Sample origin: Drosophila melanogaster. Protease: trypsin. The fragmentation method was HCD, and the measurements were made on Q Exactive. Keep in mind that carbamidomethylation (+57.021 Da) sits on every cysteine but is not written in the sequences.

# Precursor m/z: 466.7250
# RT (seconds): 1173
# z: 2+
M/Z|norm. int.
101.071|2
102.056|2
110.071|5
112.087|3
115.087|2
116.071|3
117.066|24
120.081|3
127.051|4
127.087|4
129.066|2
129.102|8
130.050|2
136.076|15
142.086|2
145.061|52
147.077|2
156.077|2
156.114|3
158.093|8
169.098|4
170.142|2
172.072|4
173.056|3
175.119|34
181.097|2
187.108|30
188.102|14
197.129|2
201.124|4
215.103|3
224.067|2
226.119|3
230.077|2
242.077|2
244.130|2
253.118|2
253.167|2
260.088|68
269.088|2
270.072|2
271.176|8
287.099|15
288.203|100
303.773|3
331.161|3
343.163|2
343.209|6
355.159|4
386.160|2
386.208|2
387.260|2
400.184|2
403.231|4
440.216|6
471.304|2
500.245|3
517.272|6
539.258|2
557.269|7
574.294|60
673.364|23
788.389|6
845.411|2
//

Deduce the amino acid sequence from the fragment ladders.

Precursor (2+) at m/z 466.7250: neutral mass 931.435 Da.

With water plus a proton (19.018) as the starting point, the y ladder from the C-terminus reads:
y1 175.119: +156.101 = R
y2 288.203: +113.084 = L/I
y3 403.231: +115.028 = D
y4 517.272: +114.041 = N
y5 574.294: +57.022 = G
y6 673.364: +99.070 = V
y7 788.389: +115.025 = D
y8 845.411: +57.022 = G
What remains between the final y ion and the whole peptide (MH+)? 87.03 = S

b series, N-terminal end first, starting from the mass of a proton (1.007):
b2 145.061: +144.054 = perhaps G + S (order unknown)
b3 260.088: +115.027 = D

The match is SGDVGNDLR (calculated mass 931.436 Da). The steps do not tell L from I, so the letters chosen there are not shown by the ladders.

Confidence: confident, 99%
Fragment annotation:
y1 175.12
y2 288.20
y3 403.23
y4 517.27
y5 574.29
y6 673.36
y7 788.39
y8 845.41
b2 145.06
b3 260.09
y1-17 158.09
y2-17 271.18
y4-17 500.25
y5-17 557.27
b2-18 127.05
b3-18 242.08
a2 117.07
internal GN 172.07
internal GD 173.06
internal DV-28 187.11
internal DV 215.10
internal ND 230.08
internal GND 287.10
internal NDL 343.16
internal GNDL 400.18
imm(R-17) 112.09